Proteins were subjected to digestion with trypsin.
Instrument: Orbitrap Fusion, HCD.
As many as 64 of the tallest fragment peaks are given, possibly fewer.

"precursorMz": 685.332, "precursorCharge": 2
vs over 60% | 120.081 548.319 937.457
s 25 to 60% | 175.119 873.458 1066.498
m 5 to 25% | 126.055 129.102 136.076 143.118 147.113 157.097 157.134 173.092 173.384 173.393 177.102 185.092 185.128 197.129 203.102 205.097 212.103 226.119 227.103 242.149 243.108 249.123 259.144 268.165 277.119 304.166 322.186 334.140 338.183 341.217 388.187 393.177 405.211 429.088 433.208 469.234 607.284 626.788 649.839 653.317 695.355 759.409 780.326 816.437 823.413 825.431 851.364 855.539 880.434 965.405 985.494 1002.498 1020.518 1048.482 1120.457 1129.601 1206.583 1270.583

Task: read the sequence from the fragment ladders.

The precursor, m/z 685.332 with charge state 2+, has neutral mass 1368.649 Da.

y series, C-terminal residue first, counted from water plus a proton (19.018):
y1 175.119: +156.101 = R
y2 338.183: +163.064 = Y
y4 548.319: +210.136 = a gap consistent with L/I + P
y5 695.355: +147.036 = M(+15.99)
y6 823.413: +128.058 = Q
y7 880.434: +57.021 = G
y8 937.457: +57.023 = G
y9 1066.498: +129.041 = E
y11 1270.583: +204.085 = a gap consistent with F + G
Step from the last y ion to MH+: 99.07 = V

b series read N-terminus first; origin at a proton (1.007):
b 157.097: +156.090 = a gap consistent with R, or G + V
b 304.166: +147.069 = F
b 433.208: +129.042 = E

Between the cleavages of b 157.097 and y 1270.583, by the precursor mass: 57.02 = G

That gives VGFEGGQM(ox)<210.136>YR; these steps do not settle the rest.

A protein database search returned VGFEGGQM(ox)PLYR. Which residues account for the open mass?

210.136: PL, 210.137 by calculation
Total: 1368.650 Da calculated, 1368.649 Da from the precursor.

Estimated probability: 0.99
Fragment ions:
ion	m/z
y1+	175.119
y2+	338.183
y4+	548.319
y5+	695.355
y6+	823.413
y7+	880.434
y8+	937.457
y8++	469.234
y9+	1066.498
y10++	607.284
y11+	1270.583
b2+	157.097
b3+	304.166
b4+	433.208
y7-CH4SO+	816.437
y8-CH4SO+	873.458
y9-CH4SO+	1002.498
y9-H2O+	1048.482
y11-CH4SO+	1206.583
y11-H2O++	626.788
a2+	129.102
a4+	405.211
internal GF-CO	177.102
internal GF	205.097
internal GGQ	243.108
internal FE-CO	249.123
internal FE	277.119
internal GFE	334.140
Imm-F	120.081
Imm-Y	136.076